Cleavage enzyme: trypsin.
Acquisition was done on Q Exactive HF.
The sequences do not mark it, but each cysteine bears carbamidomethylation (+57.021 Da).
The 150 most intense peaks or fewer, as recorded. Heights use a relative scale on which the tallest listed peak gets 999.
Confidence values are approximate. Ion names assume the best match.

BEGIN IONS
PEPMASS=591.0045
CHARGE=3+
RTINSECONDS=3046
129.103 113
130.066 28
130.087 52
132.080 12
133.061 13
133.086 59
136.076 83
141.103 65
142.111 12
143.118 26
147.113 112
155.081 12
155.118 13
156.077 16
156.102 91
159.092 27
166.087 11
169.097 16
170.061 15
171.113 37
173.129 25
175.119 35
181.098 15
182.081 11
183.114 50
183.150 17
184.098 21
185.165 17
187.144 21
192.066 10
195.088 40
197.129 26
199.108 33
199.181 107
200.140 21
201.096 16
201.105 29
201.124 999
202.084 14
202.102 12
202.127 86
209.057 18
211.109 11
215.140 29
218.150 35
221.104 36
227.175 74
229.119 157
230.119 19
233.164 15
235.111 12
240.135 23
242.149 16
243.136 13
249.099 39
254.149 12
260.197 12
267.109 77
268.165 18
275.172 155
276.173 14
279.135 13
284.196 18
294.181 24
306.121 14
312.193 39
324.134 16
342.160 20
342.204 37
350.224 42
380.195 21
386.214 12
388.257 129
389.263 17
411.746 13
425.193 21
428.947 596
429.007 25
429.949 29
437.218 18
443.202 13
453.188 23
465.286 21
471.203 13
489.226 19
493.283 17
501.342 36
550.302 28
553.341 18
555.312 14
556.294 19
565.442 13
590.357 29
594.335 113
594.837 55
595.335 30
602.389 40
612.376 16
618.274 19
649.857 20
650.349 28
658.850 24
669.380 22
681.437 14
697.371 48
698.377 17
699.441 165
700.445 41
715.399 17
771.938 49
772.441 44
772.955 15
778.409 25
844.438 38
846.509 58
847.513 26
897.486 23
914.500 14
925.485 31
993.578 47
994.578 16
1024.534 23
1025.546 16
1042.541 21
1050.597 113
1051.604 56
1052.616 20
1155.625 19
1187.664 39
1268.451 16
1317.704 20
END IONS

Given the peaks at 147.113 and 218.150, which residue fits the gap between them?
gap=71.037; residue=alanine (A); residue mass=71.037

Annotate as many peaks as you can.
129.103 y1-H2O+, 130.087 y1-NH3+, 143.118 int. IG-CO, 147.113 y1+, 171.113 int. IG, 181.098 int. PT-H2O, 187.144 int. TI-CO, 195.088 int. HG, 197.129 int. TI-H2O, 199.108 int. PT, 199.181 int. II-CO, 200.140 y2-H2O+, 201.124 a2+, 202.127 a2+ iso1, 211.109 b2-H2O+, 215.140 int. TI, 218.150 y2+, 227.175 int. II, 229.119 b2+, 242.149 int. IGA, 243.136 int. IE, 249.099 int. EH-H2O, 267.109 int. EH, 275.172 y3+, 276.173 y3+ iso1, 284.196 int. IIG, 294.181 int. PTI-H2O, 306.121 int. EHG-H2O, 312.193 int. PTI, 324.134 int. EHG, 342.204 b3+, 350.224 y7++, 380.195 int. IEH, 388.257 y4+, 389.263 y4+ iso1, 437.218 int. IEHG, 471.203 int. EHGF, 489.226 int. HGFF, 501.342 y5+, 594.335 y11++, 594.837 y11++ iso1, 595.335 y11++ iso2, 602.389 y6+, 649.857 y12-H2O++, 650.349 y12-NH3++, 658.850 y12++, 681.437 y7-H2O+, 699.441 y7+, 700.445 y7+ iso1, 715.399 y13++, 771.938 y14++, 772.441 y14++ iso1, 778.409 b7+, 846.509 y8+, 847.513 y8+ iso1, 897.486 a8+, 925.485 b8+, 993.578 y9+, 994.578 y9+ iso1, 1050.597 y10+, 1051.604 y10+ iso1, 1052.616 y10+ iso2, 1187.664 y11+

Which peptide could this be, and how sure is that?
1) DIIIEHGFFPTIIGAK, high

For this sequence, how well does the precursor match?
The calculated m/z equals 590.9978; accordingly, the error equals +11.3 ppm.

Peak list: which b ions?
b2, b3, b7 and b8.